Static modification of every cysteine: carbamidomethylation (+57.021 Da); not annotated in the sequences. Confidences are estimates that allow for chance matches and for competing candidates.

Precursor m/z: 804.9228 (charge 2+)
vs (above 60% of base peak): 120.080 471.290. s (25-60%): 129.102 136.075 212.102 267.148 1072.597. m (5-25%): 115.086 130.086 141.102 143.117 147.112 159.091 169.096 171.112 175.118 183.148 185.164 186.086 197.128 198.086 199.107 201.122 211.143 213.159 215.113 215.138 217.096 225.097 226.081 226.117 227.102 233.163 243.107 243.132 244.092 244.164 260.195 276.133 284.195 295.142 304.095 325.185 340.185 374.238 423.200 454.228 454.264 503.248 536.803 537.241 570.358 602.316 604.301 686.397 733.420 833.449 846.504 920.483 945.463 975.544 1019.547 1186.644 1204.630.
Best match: FFQNPELYVPNLK (99%)
Chemical formula: C78H113N17O20
Mass error: -2.3 ppm
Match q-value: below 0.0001
Organism: Sparus aurata
Fragment annotation: 147.112 = y1; 260.195 = y2; 374.238 = y3; 471.290 = y4; 570.358 = y5; 733.420 = y6; 846.504 = y7; 975.544 = y8; 1072.597 = y9; 536.803 = y9^2; 1186.644 = y10; 295.142 = b2; 423.200 = b3; 537.241 = b4; 129.102 = y1-H2O; 130.086 = y1-NH3; 454.264 = y4-NH3; 267.148 = a2; 197.128 = VP internal; 199.107 = PE-CO internal; 212.102 = NP internal; 215.113 = QN-CO internal; 215.138 = EL-CO internal; 227.102 = PE internal; 243.107 = QN internal; 243.132 = EL internal; 276.133 = FQ internal; 325.185 = PNL internal; 340.185 = PEL internal; 454.228 = NPEL internal; 503.248 = PELY internal; 602.316 = PELYV internal; 120.080 = immonium F; 136.075 = immonium Y

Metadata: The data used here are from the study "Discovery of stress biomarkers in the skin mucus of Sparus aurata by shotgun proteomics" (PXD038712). This one is from Sparus aurata. Sample conditions: material: skin mucus; treatment: hypoxia. Digestion: trypsin. What were the spectra measured on? Q Exactive.